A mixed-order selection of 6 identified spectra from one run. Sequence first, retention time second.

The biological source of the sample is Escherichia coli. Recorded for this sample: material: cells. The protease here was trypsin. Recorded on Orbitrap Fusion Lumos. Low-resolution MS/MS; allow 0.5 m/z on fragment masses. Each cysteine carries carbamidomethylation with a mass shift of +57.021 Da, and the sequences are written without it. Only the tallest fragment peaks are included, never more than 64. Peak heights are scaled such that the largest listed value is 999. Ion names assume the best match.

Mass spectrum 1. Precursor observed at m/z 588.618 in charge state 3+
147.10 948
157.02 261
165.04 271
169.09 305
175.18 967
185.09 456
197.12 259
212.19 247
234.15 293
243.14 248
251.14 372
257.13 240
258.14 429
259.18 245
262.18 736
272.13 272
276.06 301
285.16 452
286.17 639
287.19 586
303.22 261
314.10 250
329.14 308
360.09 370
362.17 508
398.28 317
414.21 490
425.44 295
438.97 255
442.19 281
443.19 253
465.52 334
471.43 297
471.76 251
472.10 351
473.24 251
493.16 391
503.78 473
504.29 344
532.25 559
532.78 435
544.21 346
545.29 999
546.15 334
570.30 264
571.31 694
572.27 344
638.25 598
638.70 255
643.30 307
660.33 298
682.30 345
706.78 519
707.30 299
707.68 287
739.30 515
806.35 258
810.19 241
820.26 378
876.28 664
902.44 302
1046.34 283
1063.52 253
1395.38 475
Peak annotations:
ion	m/z
y1	147.10
y8	876.28
y8++	438.97
y10++	545.29
y13++	739.30
b2	175.18
b4	425.44
b12++	643.30
b13++	707.30
b13+++	472.10
y2-H2O	276.06
b2-H2O	157.02
b9++ or y13+++	493.16
Assignment: SSIHSYRGPGLEEGM(+15.99)K
Conf.: 0.99
tR = 37.8 min

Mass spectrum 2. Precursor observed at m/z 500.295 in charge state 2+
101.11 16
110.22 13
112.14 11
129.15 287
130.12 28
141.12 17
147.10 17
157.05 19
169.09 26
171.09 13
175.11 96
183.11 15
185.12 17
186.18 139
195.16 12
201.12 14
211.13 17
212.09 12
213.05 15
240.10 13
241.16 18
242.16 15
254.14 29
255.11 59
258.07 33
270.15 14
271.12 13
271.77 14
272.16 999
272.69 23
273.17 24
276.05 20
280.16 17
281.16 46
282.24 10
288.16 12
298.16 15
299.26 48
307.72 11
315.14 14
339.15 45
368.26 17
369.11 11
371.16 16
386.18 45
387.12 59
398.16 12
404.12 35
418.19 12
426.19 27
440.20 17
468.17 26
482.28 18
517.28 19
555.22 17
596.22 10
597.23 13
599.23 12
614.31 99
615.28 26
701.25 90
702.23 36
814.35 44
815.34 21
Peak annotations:
ion	m/z
y2	276.05
y3	404.12
y5	614.31
y6	701.25
y7	814.35
b2	186.18
b3	299.26
y1-H2O	129.15
y2-H2O	258.07
y3-NH3	387.12
b2-NH3	169.09
b3-H2O	281.16
y5 iso1	615.28
y6 iso1	702.23
y7 iso1	815.34
Assignment: GKISPLQEK
Conf.: 0.99
tR = 26.9 min

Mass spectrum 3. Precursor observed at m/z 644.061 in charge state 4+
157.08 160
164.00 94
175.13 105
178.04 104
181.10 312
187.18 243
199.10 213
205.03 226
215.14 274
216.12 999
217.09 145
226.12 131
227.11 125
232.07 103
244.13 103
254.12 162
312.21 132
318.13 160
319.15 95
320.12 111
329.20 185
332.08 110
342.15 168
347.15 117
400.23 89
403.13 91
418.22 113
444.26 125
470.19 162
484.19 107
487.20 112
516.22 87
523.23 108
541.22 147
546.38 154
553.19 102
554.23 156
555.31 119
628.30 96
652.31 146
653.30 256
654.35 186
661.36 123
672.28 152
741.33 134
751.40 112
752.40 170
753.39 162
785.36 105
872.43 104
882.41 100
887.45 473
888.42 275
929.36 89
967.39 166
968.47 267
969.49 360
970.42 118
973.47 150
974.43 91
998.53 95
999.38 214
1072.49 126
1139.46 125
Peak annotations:
ion	m/z
y3	347.15
y4	418.22
y5	546.38
y6	661.36
y8	887.45
y18+++	653.30
y19+++	672.28
b2	216.12
b3	329.20
b4	400.23
b2-NH3	199.10
b3-NH3	312.21
y9-NH3 or y19-H2O++	998.53
y8 iso1	888.42
Assignment: SQLACGNLAHGFAACQPEDKASLK
Conf.: 0.99
tR = 75.1 min

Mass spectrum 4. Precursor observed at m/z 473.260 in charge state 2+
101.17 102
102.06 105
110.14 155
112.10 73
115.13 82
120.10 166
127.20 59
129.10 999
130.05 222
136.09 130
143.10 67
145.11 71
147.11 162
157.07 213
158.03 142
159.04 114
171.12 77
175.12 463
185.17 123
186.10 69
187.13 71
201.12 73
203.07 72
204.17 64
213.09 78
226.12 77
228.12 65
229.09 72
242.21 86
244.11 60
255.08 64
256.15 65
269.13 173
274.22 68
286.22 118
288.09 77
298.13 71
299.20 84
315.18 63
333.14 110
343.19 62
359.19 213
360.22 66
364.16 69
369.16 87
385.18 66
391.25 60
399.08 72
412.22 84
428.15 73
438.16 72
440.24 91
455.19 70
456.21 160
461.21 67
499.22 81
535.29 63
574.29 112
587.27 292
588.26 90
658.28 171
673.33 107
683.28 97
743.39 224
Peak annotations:
ion	m/z
y1	175.12
y2	288.09
y4	456.21
y6	743.39
b2	203.07
b6	658.28
y1-H2O	157.07
b3 or y3	359.19
y5 or b5	587.27
Assignment: AMRMPALR
Conf.: 0.85
Runners-up: DSREGIIR [0.10]
tR = 51.2 min

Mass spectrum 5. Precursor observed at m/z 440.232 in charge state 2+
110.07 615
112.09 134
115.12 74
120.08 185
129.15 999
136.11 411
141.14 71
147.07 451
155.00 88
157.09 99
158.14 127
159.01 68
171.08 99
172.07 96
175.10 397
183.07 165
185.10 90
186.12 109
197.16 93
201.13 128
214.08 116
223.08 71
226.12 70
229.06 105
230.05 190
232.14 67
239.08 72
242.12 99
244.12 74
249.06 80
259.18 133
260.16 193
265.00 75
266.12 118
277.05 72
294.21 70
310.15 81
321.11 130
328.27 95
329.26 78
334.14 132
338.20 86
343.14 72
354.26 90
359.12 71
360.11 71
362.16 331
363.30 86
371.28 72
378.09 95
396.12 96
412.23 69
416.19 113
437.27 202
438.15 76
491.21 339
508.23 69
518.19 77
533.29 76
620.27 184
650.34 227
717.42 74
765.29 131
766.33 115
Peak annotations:
ion	m/z
y1	147.07
y2	260.16
y4	518.19
y5++	328.27
b1	112.09
b3	362.16
b4	491.21
b5	620.27
y1-H2O	129.15
y2-H2O	242.12
y3-H2O	371.28
a2	197.16
a3	334.14
Imm-H	110.07
b3 iso1	363.30
Assignment: (-17.03)-QLHEELK
Conf.: 0.95
tR = 42.2 min

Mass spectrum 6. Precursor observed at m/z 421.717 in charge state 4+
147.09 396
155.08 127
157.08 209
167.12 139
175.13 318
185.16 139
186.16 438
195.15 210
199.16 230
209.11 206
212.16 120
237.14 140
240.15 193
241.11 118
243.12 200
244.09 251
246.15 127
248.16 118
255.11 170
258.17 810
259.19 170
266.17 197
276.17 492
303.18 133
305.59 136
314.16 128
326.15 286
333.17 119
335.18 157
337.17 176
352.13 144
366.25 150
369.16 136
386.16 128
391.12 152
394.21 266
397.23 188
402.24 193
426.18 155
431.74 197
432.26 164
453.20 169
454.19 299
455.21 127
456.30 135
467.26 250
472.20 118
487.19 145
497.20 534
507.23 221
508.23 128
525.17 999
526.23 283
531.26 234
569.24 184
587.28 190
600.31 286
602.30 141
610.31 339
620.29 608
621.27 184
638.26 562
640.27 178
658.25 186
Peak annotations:
ion	m/z
y1	147.09
y2	276.17
y3	391.12
y6	620.29
y10++	467.26
b3	326.15
b4	397.23
b5	454.19
b6	525.17
b7	638.26
y2-H2O	258.17
y6-H2O	602.30
b6-H2O	507.23
b6 iso1	526.23
y6 iso1	621.27
Assignment: MGHAGAIIAGGKGTADEK
Conf.: 0.99
tR = 28.6 min